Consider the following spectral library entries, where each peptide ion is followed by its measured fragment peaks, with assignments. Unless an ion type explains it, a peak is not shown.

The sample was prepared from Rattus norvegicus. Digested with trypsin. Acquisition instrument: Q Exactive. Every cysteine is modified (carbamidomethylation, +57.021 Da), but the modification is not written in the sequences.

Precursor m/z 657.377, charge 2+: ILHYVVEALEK
129.103|61[y1-H2O] 130.087|38[y1-NH3] 136.075|30[immonium Y] 147.113|62[y1] 199.180|41[a2]
251.152|33[int LH] 258.144|48[y2-H2O] 273.133|37[int HY-CO] 276.155|32[y2] 300.153|15[int VEA]
301.128|56[int HY] 364.232|98[b3] 389.236|21[y3] 400.199|18[int HYV] 460.274|30[y4]
527.296|23[b4] 544.293|100[y9²⁺] 584.334|16[b10²⁺] 589.324|19[y5] 626.372|19[b5]
688.390|37[y6] 787.453|65[y7] 925.500|24[b8] 950.517|87[y8] 1087.586|26[y9]
Probability correct: 99%